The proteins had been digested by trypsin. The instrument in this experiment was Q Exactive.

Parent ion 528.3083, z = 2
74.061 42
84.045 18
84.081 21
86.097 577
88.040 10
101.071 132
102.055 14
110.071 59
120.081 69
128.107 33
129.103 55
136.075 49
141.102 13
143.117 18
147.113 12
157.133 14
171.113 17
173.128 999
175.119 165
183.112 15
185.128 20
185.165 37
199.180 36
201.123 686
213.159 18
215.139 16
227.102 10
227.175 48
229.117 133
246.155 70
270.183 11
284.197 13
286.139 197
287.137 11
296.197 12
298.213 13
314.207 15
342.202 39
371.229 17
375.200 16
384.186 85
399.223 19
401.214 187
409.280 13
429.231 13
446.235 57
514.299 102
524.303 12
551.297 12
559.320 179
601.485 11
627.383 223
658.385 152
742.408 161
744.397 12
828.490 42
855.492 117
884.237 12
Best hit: TVLDLLPER
Match confidence: 0.99
PTMs: none | Molecular formula: C47H82N12O15 | Precursor mass error: -0.2 ppm | Backbone bonds with an ion: 6 of 8 | Observed mass: 1054.602 Da
Fragment ions: 175.119 -> y1 +R | 401.214 -> y3 +PE | 514.299 -> y4 +L | 627.383 -> y5 +L | 742.408 -> y6 +D | 855.492 -> y7 +L | 201.123 -> b2 +TV | 314.207 -> b3 +L | 429.231 -> b4 +D | 287.137 -> y2-NH3 | 384.186 -> y3-NH3 | 183.112 -> b2-H2O | 296.197 -> b3-H2O | 524.303 -> b5-H2O | 74.061 -> a1 | 173.128 -> a2 | 185.165 -> int. VL-CO | 199.180 -> int. LL-CO | 213.159 -> int. VL | 227.102 -> int. PE | 227.175 -> int. LL | 229.117 -> int. LD | 342.202 -> int. LDL | 84.045 -> imm E-H2O | 86.097 -> imm L/I | 88.040 -> imm D | 102.055 -> imm E